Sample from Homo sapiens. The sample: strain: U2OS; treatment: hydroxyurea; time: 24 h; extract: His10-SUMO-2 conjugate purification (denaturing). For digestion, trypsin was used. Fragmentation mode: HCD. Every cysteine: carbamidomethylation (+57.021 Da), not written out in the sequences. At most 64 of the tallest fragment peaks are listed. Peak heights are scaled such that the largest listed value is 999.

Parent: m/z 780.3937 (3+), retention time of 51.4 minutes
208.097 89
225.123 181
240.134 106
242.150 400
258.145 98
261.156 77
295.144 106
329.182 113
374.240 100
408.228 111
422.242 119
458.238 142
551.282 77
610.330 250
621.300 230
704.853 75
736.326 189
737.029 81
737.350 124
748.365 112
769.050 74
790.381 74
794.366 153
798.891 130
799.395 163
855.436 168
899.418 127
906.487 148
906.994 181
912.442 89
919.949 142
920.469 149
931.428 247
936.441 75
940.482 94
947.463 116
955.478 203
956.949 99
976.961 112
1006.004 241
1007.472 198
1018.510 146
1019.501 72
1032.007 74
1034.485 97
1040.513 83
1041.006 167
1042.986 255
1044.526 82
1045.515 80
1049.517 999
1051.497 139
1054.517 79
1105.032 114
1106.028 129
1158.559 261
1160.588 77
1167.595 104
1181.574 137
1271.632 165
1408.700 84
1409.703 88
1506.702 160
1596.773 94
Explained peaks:
422.242 → y3 +FQK
551.282 → y4 +E
794.366 → y6 +NE
931.428 → y7 +H
1044.526 → y8 +I
1158.559 → y9 +N
1271.632 → y10 +L
1408.700 → y11 +H
704.853 → y11++
748.365 → y12++ +S
1596.773 → y13 +T
798.891 → y13++
855.436 → y14++ +L
919.949 → y15++ +E
955.478 → y16++ +A
1006.004 → y17++ +T
1049.517 → y18++ +S
242.150 → b2 +LQ
329.182 → b3 +S
258.145 → y2-NH3
790.381 → y13-NH3++
1040.513 → y18-H2O++
1041.006 → y18-NH3++
1105.032 → y19-NH3++
225.123 → b2-NH3
1051.497 → b10-NH3
799.395 → y13++ 13C
1409.703 → y11 13C
What it could be:
1) LQSTAELTSHLNIHNEEFQK (prob. 99%)
Formula: C101H159N29O35
Precursor mass error: +1.7 ppm
Cleavages seen: 15 of 19
Protein: Zinc finger protein 462 (ZNF462, Q96JM2)
Organism: Homo sapiens
Observed mass: 2338.159 Da
Order not shown by the fragments: L1-Q2, N15-E16, F18-K20